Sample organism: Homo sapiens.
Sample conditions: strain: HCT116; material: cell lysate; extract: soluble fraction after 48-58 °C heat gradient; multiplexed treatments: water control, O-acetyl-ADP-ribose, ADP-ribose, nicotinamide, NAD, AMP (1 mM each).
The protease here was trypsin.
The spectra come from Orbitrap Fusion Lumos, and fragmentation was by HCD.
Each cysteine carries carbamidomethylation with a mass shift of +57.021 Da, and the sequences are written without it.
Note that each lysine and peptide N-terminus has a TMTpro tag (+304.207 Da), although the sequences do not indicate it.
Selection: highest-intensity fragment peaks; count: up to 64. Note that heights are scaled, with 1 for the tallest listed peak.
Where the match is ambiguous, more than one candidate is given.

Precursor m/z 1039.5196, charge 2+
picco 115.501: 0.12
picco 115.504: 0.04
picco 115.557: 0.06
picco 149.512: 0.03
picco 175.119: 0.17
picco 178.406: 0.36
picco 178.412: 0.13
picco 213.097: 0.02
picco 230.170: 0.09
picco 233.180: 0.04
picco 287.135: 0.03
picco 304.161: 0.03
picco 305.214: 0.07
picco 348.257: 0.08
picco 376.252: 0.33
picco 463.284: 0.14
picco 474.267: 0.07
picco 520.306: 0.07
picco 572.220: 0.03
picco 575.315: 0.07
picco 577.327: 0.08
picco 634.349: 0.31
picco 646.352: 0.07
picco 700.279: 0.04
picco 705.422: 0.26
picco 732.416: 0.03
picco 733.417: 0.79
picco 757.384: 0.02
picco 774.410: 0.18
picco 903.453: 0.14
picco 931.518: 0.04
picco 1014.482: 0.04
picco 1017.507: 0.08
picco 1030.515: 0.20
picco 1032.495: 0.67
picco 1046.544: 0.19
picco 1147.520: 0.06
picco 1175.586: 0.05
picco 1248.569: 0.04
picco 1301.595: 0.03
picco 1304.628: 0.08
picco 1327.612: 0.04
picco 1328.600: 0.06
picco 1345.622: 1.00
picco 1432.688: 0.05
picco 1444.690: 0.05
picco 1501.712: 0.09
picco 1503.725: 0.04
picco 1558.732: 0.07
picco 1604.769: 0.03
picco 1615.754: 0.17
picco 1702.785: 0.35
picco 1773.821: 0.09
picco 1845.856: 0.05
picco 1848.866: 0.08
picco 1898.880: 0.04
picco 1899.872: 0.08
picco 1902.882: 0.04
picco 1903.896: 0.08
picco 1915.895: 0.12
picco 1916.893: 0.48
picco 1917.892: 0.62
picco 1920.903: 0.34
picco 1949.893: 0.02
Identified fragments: y1 175.119, y2 304.161, y4 474.267, y5 575.315, y6 646.352, y7 774.410, y8 903.453, y9 1032.495, y10 1147.520, y11 1248.569, y12 1345.622, y13 1444.690, y14 1501.712, y15 1558.732, y16 1615.754, y17 1702.785, b1 376.252, b2 463.284, b3 520.306, b4 577.327, b5 634.349, b6 733.417, b8 931.518, b9 1046.544, b10 1175.586, b11 1304.628, b12 1432.688, b13 1503.725, b14 1604.769, y2-NH3 287.135, y7-NH3 757.384, y9-H2O 1014.482, y12-H2O 1327.612, y12-NH3 1328.600, a1 348.257, a6 705.422, precursor-H2O^2+ 1030.515, int. PTDEE 572.220, int. PTDEEQ 700.279, cleaved tag 305.214
Candidate: ASGGGVPTDEEQATGLER (prob. 0.99)
Mods: only the fixed ones
Calculated mass: 2077.0248 Da
Error: -0.1 ppm
Backbone bonds with an ion: 16 of 17
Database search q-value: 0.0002
Species: Homo sapiens
Measured neutral mass: 2077.025 Da
Peptide ends: one end was not made by the enzyme